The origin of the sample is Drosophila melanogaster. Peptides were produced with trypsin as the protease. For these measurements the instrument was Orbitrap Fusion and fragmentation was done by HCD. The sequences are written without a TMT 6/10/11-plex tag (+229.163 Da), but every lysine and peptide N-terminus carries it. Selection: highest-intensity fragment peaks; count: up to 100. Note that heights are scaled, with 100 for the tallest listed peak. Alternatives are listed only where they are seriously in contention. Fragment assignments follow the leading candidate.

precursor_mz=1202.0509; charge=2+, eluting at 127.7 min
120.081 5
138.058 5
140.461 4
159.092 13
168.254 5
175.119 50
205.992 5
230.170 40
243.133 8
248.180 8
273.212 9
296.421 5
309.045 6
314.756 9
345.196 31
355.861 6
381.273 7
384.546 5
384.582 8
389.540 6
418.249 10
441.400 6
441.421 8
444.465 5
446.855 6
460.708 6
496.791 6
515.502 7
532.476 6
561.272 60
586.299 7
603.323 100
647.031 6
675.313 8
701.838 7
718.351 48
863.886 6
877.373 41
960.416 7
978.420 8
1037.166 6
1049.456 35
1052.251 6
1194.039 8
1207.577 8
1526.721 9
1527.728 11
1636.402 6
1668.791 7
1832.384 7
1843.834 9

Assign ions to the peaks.
175.119 y1+
603.323 y4+
718.351 y5+
1207.577 y9+
1526.721 y12+
345.196 b1+
561.272 b3+
675.313 b4+
877.373 b6+
978.420 b7+
1049.456 b8+
586.299 y4-NH3+
960.416 b7-H2O+
418.249 a2+
243.133 internal LE
120.081 immonium F
159.092 immonium W
230.170 whole tag
1527.728 y12+ iso1

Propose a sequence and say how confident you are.
DTDNSDTAFFNLDDWLER (very high, 99%)

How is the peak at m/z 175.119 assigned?
The peak at m/z 175.119 comes from y1+, that is, the last residue (R), charge 1+.